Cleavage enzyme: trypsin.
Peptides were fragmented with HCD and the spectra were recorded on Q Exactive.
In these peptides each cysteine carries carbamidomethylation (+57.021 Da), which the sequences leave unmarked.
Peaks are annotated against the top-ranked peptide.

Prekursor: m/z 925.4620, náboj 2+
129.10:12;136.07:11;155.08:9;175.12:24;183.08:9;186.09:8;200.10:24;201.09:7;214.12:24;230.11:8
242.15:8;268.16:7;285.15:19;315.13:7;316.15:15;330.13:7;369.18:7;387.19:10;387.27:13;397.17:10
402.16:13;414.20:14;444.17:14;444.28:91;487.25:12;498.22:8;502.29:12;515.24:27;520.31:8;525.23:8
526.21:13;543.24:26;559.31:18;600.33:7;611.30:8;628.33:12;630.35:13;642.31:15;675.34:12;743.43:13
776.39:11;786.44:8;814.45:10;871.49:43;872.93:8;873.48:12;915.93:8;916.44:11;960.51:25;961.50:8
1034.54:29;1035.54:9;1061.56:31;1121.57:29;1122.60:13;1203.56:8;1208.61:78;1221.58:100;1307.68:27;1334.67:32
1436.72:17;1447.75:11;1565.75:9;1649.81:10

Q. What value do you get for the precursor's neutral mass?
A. 1848.909 Da, the result of (m/z minus 1.00728) times 2.

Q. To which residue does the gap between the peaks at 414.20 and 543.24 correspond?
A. The difference is 129.04, which corresponds to glutamine (Q) with deamidation, residue mass 129.04.

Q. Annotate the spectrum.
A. 444.28 -> y4; 559.31 -> y5; 630.35 -> y6; 743.43 -> y7; 814.45 -> y8; 871.49 -> y9; 1034.54 -> y10; 1121.57 -> y11; 1208.61 -> y12; 1307.68 -> y13; 1436.72 -> y14; 1565.75 -> y15; 214.12 -> b2; 285.15 -> b3; 414.20 -> b4; 543.24 -> b5; 642.31 -> b6; 129.10 -> y1-H2O; 397.17 -> b4-NH3; 525.23 -> b5-H2O; 526.21 -> b5-NH3; 1203.56 -> b12-NH3; 515.24 -> a5; 183.08 -> internal AE-H2O; 186.09 -> internal NA; 201.09 -> internal AE; 242.15 -> internal GAL; 315.13 -> internal NAE; 316.15 -> internal Q(+0.98)VS; 330.13 -> internal AEQ(+0.98); 444.17 -> internal NAEQ(+0.98); 136.07 -> imm(Y)

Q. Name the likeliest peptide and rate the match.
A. VNAEQ(+0.98)VSSYGALADPSLK (very strong, 99%)

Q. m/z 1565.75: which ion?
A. m/z 1565.75 represents y15, namely the last 15 residues (EQVSSYGALADPSLK), charge 1+.

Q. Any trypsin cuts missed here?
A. Missed sites: 0.

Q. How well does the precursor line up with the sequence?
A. We calculate m/z 925.4625, so the error is -0.6 ppm.

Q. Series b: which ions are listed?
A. b2, b3, b4, b5 and b6.